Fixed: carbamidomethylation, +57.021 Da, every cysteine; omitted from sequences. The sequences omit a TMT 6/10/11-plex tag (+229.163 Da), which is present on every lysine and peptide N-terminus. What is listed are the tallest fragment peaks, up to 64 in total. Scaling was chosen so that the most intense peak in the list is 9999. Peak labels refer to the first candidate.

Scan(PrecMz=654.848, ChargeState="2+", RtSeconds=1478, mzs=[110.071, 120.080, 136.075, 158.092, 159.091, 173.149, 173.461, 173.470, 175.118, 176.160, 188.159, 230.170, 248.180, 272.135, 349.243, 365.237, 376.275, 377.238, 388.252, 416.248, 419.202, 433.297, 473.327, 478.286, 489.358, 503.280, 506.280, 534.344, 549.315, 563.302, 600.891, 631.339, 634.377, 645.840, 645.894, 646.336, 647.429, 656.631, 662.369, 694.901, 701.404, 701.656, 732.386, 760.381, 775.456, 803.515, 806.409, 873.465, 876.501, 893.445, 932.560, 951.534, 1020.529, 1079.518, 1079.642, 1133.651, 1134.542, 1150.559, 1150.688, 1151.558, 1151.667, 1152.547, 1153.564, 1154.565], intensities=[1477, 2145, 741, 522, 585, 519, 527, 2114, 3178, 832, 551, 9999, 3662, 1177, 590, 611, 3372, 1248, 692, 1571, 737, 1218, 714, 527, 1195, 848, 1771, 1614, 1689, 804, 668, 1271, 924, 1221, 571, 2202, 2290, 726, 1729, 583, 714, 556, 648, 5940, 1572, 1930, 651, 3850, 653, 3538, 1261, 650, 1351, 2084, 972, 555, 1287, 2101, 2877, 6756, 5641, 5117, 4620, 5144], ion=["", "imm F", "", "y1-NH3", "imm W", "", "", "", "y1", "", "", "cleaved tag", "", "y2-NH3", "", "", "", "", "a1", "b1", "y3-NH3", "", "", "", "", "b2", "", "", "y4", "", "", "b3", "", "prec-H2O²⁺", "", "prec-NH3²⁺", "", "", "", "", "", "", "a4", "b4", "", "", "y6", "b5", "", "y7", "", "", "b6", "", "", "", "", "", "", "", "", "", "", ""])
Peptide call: WSQEIFNR
Match confidence: very strong, 99%
Modified residues: only the fixed ones; Formula: C57[13C]4H90N15[15N]O16; Bond coverage: 7 of 7; Organism: Chaetomium thermophilum; Measured neutral mass: 1307.681 Da; Order taken from the database: none
Probably co-isolated: FEGVLTGK/2 at m/z 654.90, with y1 (376.275) | y2 (433.297) | b2 (506.280) | y3 (534.344) | b3 (563.302) | y4 (647.429) | b4 (662.369) | b5 (775.456) | y6 (803.515) | b6 (876.501) | y7 (932.560)

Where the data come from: Organism(s): Thermochaetoides thermophila. Sample conditions: strain: CGMCC 3.17990; material: mycelium; medium: CCM medium; time: 3 days growth; temperature: 30, 50 and 55 °C mixed in one TMT set; fraction: 14. The proteins were cleaved with trypsin. The spectra come from Q Exactive Plus, and fragmentation was by HCD.